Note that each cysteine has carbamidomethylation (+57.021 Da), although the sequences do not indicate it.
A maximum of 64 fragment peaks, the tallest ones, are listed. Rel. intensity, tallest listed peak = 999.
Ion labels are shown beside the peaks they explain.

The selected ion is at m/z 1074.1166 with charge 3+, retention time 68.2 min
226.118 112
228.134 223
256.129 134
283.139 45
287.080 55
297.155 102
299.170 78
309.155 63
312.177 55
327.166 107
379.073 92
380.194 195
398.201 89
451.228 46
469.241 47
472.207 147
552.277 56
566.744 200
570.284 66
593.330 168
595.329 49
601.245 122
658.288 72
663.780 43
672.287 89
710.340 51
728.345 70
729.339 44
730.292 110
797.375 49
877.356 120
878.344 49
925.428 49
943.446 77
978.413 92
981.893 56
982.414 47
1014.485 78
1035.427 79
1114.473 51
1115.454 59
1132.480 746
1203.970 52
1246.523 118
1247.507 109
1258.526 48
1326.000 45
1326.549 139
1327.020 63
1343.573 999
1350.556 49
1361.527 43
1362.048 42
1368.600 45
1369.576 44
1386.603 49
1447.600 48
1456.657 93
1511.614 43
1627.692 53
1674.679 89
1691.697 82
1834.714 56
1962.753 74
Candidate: no confident match

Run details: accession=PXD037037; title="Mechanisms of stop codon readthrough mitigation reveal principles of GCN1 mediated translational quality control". The study covers Caenorhabditis elegans and Homo sapiens. Digestion was done with trypsin. Acquisition: HCD on Q Exactive HF.